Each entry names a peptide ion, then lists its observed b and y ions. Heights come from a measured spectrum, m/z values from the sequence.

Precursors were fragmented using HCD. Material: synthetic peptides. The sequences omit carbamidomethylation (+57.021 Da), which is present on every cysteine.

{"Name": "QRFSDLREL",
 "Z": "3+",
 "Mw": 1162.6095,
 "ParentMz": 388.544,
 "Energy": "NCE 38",
 "mzs": [132.102,216.621,261.145,285.167,417.246,432.235,452.243,519.267,530.330,634.294,645.357,732.389,747.378,879.457],
 "intensities": [127,7,22,237,999,54,25,80,824,128,185,82,81,28],
 "label": ["y1","b3^2+","y2","b2","y3","b3","b7^2+","b4","y4","b5","y5","y6","b6","y7"]}

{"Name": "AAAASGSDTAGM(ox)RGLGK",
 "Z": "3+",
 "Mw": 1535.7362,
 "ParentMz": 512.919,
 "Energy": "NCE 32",
 "mzs": [143.081,147.113,204.134,214.119,285.156,374.240,453.745,554.774,583.285,626.801,662.320,697.838,733.357,734.398,805.435,906.483],
 "intensities": [627,118,149,459,67,64,132,106,407,999,760,739,122,155,127,87],
 "label": ["b2","y1","y2","b3","b4","y4","y9^2+","y11^2+","y12^2+","y13^2+","y14^2+","y15^2+","y16^2+","y7","y8","y9"]}

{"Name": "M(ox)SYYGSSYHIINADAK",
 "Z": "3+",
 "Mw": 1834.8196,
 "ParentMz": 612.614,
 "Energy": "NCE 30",
 "mzs": [147.113,218.150,235.075,333.177,398.138,404.214,441.246,518.257,522.777,566.293,609.809,631.341,638.320,719.852,744.425,801.383,844.899,881.484,1044.547,1131.579,1275.633],
 "intensities": [380,813,409,78,306,80,227,193,106,152,183,482,970,999,387,420,155,277,44,33,110],
 "label": ["y1","y2","b2","y3","b3","y4","y8^2+","y5","y9^2+","y10^2+","y11^2+","y6","y12^2+","y13^2+","y7","y14^2+","y15^2+","y8","y9","y10","y12"]}